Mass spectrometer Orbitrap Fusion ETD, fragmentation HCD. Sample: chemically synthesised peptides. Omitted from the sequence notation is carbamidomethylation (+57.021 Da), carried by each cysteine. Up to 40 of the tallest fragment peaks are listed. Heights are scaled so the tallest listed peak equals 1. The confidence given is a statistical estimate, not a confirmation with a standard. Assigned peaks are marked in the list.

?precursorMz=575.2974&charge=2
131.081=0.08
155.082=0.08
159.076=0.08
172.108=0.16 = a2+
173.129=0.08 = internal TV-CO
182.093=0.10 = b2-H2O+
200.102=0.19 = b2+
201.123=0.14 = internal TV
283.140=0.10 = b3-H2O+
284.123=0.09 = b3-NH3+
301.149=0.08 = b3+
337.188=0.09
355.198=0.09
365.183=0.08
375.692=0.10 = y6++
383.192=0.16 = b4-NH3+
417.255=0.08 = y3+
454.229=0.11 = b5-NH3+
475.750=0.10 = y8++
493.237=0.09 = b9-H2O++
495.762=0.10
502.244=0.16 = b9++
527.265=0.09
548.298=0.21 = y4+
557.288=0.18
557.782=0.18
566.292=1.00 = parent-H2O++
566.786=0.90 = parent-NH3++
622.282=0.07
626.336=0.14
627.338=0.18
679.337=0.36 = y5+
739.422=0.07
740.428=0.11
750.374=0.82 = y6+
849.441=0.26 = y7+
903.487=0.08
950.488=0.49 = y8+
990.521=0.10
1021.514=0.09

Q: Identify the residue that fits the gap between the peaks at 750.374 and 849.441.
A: A residue mass of 99.068, that of valine (V), matches the observed gap of 99.067.

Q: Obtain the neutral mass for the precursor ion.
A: 1148.580 Da, where the mass equals 2 times (m/z − 1.00728).

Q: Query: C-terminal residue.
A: The residue is lysine (K).

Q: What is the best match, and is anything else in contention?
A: QATVAMMNRK (0.99)

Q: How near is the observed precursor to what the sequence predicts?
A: The calculated value is m/z 575.2970, and the resulting error is +0.7 ppm.

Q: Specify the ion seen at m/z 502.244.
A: The identity of the m/z 502.244 peak is b9++: the first 9 residues (QATVAMMNR), charge 2+.

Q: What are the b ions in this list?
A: b2, b3 and b9.